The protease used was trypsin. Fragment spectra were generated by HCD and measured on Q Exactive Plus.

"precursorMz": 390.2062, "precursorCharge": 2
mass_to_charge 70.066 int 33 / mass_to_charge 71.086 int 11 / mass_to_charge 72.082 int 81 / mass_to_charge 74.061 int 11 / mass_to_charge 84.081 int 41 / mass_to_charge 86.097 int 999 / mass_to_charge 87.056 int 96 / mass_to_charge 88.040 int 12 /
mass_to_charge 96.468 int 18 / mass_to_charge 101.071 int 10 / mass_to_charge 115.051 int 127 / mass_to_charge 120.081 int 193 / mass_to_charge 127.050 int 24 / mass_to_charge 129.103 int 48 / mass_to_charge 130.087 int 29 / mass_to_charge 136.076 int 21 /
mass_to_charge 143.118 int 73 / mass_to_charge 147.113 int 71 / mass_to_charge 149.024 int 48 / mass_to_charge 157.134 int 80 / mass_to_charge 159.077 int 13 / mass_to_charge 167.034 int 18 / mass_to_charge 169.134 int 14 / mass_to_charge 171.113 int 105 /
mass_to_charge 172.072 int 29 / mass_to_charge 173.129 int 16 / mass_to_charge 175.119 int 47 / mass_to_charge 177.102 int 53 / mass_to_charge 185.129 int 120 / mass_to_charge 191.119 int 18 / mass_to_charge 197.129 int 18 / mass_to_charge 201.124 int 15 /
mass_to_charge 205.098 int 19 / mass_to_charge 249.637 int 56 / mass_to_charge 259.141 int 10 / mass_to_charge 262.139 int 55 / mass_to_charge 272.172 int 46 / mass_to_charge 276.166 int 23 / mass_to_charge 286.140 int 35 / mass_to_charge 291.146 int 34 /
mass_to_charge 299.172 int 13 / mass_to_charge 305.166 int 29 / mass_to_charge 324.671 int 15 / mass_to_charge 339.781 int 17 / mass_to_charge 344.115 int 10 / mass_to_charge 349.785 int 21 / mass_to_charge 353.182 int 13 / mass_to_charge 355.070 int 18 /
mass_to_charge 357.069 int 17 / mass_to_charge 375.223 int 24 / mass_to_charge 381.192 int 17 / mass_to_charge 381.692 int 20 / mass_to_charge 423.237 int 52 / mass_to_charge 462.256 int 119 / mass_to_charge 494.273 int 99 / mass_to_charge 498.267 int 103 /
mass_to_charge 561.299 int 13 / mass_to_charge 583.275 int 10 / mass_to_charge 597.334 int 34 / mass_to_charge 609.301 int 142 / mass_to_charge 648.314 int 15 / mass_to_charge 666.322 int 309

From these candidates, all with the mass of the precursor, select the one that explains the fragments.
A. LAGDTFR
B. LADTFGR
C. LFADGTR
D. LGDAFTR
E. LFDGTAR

Candidate D. Counting the matched b and y ions gives 4 for A, 3 for B, 3 for C, 8 for D and 2 for E.

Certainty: very high, 99%
Peak identities: 74.061 [T immonium], 86.097 [L/I immonium], 88.040 [D immonium], 120.081 [F immonium], 143.118 [a2], 171.113 [b2], 175.119 [y1], 259.141 [y2-NH3], 276.166 [y2], 286.140 [b3], 381.692 [prec-NH3++], 423.237 [y3], 494.273 [y4], 609.301 [y5], 648.314 [y6-H2O], 666.322 [y6]